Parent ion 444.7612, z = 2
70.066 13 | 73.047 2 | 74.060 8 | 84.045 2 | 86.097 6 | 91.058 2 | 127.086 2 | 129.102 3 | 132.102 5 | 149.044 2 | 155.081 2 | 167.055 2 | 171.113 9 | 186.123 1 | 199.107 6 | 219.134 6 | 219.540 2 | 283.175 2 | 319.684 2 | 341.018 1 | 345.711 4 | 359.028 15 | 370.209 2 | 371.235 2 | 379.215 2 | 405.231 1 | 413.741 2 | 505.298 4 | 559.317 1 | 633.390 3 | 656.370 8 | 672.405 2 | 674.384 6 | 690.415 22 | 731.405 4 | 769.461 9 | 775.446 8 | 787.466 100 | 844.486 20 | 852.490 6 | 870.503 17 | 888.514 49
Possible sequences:
* TPGKKGTSL: 99%
Calculated mass: 887.5076 Da
Error: +0.2 ppm
Protein's organism: Homo sapiens
Residues the ladder does not order: K5-T7
Identified fragments:
70.066: Imm-P
74.060: a1
86.097: Imm-L/I
127.086: int. PG-CO
132.102: y1
155.081: int. PG
171.113: a2
186.123: int. GK
199.107: b2
219.134: y2
283.175: int. PGK
345.711: y7++
370.209: b8-H2O++
379.215: b8++
505.298: y5
633.390: y6
672.405: y7-H2O
690.415: y7
769.461: y8-H2O
787.466: y8
888.514: p

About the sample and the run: The biological source of the sample is Homo sapiens. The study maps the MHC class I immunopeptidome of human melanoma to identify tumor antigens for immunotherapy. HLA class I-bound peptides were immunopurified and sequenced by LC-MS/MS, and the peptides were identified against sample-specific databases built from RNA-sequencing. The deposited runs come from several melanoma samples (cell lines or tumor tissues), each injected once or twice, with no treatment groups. Sample conditions: extract: MHC class I immunoprecipitated peptides. Note that the peptides were measured with no protease digestion. MS/MS acquired on orbitrap.